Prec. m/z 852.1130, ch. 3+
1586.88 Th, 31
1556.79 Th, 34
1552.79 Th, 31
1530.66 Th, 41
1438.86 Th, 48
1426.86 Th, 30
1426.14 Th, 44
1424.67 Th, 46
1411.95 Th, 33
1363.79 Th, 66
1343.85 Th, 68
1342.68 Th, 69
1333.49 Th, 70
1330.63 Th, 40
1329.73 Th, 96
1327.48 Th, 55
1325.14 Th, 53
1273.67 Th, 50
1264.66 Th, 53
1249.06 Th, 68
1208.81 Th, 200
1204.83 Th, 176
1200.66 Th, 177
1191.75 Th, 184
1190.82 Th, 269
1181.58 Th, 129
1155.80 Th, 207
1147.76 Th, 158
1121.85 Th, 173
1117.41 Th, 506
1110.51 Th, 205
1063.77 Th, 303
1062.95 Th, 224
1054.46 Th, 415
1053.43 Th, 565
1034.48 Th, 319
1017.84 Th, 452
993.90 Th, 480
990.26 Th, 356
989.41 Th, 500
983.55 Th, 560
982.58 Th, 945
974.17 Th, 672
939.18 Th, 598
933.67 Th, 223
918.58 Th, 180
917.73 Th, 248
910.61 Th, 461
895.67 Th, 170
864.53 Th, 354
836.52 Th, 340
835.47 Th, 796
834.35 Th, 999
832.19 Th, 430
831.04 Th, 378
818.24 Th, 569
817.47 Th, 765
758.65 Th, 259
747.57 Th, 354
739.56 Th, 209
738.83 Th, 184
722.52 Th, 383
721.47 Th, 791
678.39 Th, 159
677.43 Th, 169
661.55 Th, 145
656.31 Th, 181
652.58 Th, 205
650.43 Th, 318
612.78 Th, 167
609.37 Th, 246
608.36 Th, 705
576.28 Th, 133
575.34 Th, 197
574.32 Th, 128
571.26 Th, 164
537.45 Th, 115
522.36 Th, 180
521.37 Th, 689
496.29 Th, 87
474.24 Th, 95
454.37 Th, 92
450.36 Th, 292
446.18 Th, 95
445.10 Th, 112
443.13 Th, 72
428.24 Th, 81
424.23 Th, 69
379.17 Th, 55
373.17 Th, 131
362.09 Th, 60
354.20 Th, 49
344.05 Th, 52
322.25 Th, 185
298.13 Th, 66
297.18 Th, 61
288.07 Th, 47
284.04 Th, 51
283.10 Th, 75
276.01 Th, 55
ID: (cam)-GEHISAIVPGQSISGTLELSAQFR
Certainty: tentative, 45%
Next best: GEH(cam)ISAIVPGQSISGTLELSAQFR [speculative, 15%]; GE(cam)HISAIVPGQSISGTLELSAQFR [speculative, 15%]
These differ only in where the modification sits.
Ion assignments for the first candidate:
y6 721.47
y5 608.36
y4 521.37
b19(2+) 974.17
b21(2+) 1053.43
b22(2+) 1117.41
b20(2+) 1017.84
y6 13C 722.52
b8 864.53
y3 450.36
b23(2+) 1190.82
b18(2+) 917.73
y5 13C 609.37
a9 933.67
y12-H2O(2+) or b6 652.58
y11 1208.81
y2 322.25
y4 13C 522.36
y10 1121.85
y17(2+) 895.67
y12(2+) 661.55
b23-H2O(2+) 1181.58

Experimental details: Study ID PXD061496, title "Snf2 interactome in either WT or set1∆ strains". The material is from Saccharomyces cerevisiae. Experimental condition: material: Snf2-GFP affinity purification; extract: GFP nanobody pull-down, in-gel trypsin digest. Protease for the digest: trypsin. Instrument used: Orbitrap Fusion. Fragment m/z values are accurate only to about 0.5.